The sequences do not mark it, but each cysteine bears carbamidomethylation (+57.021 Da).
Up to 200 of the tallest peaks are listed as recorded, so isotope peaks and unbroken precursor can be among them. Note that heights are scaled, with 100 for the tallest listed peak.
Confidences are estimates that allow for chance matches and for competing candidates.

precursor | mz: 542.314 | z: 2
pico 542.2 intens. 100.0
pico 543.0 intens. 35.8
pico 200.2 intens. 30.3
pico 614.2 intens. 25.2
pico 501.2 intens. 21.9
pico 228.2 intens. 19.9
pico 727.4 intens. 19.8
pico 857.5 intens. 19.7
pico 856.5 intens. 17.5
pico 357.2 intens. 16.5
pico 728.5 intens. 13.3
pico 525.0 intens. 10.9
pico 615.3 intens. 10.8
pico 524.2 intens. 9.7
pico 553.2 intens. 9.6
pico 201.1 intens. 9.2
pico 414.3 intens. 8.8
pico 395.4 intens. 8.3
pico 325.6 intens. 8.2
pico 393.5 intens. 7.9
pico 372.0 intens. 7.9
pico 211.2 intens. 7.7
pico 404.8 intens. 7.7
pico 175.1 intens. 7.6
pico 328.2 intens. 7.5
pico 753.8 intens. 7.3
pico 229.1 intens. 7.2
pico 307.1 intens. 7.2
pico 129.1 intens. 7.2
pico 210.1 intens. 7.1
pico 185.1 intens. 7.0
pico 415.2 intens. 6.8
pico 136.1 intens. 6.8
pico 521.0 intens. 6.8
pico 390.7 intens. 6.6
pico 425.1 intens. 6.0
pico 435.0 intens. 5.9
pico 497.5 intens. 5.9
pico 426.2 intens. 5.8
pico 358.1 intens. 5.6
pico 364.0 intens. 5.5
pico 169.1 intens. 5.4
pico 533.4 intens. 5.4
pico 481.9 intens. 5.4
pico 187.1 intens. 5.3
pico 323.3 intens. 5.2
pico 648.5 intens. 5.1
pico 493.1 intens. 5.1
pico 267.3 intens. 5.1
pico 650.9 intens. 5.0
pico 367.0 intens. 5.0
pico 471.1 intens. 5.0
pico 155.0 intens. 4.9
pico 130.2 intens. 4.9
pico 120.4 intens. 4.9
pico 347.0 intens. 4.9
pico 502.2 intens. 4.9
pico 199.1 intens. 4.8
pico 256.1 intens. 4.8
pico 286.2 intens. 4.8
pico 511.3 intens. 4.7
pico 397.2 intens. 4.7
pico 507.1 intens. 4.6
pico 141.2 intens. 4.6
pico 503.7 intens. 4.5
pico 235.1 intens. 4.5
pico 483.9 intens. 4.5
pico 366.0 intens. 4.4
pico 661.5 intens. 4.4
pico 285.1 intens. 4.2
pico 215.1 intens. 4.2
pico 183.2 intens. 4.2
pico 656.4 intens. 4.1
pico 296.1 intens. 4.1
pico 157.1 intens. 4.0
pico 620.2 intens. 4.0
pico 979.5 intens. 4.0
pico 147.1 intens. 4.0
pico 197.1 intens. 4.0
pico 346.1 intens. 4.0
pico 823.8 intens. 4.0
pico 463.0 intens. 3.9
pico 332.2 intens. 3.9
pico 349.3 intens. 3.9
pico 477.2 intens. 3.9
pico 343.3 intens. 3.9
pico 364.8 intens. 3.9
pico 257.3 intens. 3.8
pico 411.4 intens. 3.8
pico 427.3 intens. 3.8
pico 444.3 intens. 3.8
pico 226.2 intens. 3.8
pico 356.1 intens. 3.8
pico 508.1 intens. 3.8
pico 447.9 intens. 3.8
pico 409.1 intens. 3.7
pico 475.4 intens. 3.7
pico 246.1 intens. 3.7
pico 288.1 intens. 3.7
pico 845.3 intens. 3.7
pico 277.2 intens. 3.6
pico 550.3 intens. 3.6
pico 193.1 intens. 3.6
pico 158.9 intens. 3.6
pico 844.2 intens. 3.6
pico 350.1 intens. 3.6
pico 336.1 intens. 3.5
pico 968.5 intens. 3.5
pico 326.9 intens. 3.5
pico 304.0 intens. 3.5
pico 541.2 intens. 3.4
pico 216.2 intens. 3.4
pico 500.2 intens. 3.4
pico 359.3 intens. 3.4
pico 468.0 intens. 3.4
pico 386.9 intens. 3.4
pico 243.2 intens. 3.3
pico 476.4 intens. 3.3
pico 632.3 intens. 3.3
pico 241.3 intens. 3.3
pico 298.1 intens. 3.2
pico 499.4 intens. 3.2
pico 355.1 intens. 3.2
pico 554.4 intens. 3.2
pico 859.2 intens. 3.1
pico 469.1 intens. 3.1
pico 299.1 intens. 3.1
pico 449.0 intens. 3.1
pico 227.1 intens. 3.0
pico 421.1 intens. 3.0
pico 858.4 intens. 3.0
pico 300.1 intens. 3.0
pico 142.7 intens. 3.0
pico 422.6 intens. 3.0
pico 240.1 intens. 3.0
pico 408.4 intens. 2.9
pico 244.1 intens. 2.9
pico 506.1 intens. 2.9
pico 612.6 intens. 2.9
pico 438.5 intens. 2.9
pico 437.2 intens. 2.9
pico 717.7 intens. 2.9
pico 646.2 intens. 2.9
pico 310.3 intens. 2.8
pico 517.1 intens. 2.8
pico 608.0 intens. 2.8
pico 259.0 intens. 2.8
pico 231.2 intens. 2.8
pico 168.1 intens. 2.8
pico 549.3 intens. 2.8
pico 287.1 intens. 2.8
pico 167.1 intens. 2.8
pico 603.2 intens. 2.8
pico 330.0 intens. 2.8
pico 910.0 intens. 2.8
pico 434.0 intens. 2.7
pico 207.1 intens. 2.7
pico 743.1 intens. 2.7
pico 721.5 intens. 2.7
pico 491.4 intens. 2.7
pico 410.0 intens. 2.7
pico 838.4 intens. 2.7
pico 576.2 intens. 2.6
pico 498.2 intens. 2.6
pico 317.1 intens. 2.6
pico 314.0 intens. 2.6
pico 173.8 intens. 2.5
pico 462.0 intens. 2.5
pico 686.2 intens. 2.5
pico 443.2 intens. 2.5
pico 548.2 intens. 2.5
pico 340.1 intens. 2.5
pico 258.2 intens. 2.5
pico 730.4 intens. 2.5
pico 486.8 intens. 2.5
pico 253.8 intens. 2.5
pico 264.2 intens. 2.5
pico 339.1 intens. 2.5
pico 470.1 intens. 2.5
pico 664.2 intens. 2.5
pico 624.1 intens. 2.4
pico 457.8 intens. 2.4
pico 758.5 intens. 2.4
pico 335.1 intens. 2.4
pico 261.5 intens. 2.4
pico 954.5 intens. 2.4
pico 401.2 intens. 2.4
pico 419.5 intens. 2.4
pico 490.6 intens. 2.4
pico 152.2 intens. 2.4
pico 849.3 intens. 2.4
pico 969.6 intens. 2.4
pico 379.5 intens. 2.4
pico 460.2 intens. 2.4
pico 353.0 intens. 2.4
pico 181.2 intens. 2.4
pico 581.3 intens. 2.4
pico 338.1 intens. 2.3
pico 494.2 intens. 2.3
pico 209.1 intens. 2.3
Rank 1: NLELLSPAAR
Confidence: 0.99
Share of listed intensity explained: 20%; Measured neutral mass: 1082.613 Da; Order not fixed by the main ion series: N1-L2
Peak annotations: 157.1: y1-H2O, 175.1: y1, 200.2: a2, 210.1: b2-H2O, 228.2: b2, 246.1: y2, 317.1: y3, 340.1: b3-NH3, 357.2: b3, 358.1: b3 13C, 414.3: y4, 501.2: y5, 502.2: y5 13C, 533.4: precursor-H2O 2+, 614.2: y6, 615.3: y6 13C, 727.4: y7, 838.4: b8, 856.5: y8

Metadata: The analysed material came from Sus scrofa domesticus. Conditions of this sample: strain: Duroc; material: seminal plasma extracellular vesicles; method: nano-LC C18, Orbitrap Fusion Lumos, positive mode, data-dependent acquisition. enzyme=trypsin. Fragmentation was carried out by HCD. Fragment tolerance: 0.5 m/z.